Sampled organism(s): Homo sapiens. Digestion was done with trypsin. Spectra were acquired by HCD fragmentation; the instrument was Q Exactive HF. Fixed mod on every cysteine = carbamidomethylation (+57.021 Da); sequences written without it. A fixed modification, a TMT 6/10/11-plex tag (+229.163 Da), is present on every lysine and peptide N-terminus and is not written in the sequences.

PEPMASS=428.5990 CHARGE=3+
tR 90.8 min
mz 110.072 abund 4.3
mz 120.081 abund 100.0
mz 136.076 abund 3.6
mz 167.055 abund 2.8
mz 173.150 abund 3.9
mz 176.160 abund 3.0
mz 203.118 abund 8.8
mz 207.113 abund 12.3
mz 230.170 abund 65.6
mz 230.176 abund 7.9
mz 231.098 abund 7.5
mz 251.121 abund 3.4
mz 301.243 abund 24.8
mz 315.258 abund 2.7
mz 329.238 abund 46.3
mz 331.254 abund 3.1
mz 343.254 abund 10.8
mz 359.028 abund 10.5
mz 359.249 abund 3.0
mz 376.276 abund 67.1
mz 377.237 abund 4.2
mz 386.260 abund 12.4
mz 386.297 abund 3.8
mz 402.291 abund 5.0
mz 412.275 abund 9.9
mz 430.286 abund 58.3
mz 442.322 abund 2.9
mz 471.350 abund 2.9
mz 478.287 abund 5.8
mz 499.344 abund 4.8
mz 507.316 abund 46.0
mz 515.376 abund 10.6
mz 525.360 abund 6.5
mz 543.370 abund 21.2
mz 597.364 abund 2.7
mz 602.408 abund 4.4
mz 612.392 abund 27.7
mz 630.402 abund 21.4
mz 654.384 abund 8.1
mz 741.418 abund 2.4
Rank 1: VTISFMK, 0.99
Formula: C54[13C]8H104N10[15N]2O14S; Monoisotopic mass: 1282.7725 Da; Precursor mass error: +2.1 ppm; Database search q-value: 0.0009; Precursor neutral mass: 1282.775 Da
Ions assigned: Imm-F at 120.081, whole tag at 230.170, a1 at 301.243, b1 at 329.238, y1-NH3 at 359.249, y1 at 376.276, a2 at 402.291, b2-H2O at 412.275, b2 at 430.286, y2 at 507.316, a3 at 515.376, b3-H2O at 525.360, b3 at 543.370, a4 at 602.408, b4-H2O at 612.392, b4 at 630.402, y3 at 654.384, y4 at 741.418